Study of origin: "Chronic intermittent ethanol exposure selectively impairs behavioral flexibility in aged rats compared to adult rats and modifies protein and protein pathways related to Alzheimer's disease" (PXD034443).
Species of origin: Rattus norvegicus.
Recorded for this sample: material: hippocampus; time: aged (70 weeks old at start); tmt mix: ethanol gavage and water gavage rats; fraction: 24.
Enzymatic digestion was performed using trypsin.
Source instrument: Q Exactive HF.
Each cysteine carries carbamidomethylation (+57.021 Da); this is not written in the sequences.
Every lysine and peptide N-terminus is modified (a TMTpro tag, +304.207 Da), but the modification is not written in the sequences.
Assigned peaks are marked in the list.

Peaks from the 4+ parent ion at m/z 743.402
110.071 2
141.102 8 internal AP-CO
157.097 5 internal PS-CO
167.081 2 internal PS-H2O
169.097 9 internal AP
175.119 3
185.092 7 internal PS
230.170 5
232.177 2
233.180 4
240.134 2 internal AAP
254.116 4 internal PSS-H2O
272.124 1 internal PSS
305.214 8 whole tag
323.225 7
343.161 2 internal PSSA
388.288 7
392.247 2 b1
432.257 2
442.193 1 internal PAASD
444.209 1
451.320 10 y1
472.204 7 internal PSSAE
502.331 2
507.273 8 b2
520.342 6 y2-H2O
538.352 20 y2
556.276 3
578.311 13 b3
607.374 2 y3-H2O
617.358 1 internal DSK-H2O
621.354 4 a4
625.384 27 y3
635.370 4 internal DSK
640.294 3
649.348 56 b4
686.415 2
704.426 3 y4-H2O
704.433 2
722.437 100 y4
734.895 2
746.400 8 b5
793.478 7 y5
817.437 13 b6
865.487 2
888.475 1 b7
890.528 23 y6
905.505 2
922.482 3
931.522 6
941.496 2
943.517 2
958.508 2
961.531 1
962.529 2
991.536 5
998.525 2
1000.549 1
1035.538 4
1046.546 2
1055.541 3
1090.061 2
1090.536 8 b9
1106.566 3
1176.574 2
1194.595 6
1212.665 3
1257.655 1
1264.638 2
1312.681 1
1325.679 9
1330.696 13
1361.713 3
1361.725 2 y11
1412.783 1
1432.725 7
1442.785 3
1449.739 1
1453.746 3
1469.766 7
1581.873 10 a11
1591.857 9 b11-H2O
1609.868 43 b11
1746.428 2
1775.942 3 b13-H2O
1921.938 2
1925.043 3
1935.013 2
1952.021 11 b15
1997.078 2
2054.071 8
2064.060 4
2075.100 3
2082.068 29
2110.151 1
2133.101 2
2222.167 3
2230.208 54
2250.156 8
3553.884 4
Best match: SDAAPAASDSKPSSAEPAPSSK
Estimated confidence: confident, 99%
Explained intensity: 62%
Backbone bonds with an ion: 16 of 21
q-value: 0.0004
From protein: Brain abundant, membrane attached signal protein 1 (Basp1, A0ABK0LPS0)
Observed mass: 2969.579 Da
Order not shown by the fragments: S8-D9, S10-K11, P12-A15